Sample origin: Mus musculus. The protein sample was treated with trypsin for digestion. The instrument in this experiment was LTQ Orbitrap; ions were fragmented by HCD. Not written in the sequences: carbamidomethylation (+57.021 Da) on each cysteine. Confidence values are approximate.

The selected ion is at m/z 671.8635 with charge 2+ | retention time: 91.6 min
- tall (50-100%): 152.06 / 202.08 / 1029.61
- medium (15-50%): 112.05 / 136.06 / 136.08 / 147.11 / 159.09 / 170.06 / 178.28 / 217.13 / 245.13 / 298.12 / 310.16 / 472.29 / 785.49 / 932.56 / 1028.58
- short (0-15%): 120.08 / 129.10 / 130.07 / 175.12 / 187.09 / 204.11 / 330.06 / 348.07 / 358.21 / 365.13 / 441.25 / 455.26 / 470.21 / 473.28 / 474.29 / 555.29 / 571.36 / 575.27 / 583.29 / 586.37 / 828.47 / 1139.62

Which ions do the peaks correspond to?
y1 +K = 147.11, y4 +DLV = 474.29, y5 +K(+226.08) = 828.47, y7 +SL = 1028.58, y1-H2O = 129.10, y8-NH3 = 1139.62, b2-NH3 = 298.12, immonium W = 159.09

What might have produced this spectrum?
WQSLK(+226.08)DLVK
Chance of being right: 90%

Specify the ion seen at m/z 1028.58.
m/z 1028.58 is due to y7, that is, the last 7 residues (SLKDLVK), charge 1+.

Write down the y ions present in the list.
y1, y4, y5 and y7.

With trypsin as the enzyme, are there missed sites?
It has none.

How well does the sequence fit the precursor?
That is an error of +0.7 ppm, since the calculated m/z is 671.8630.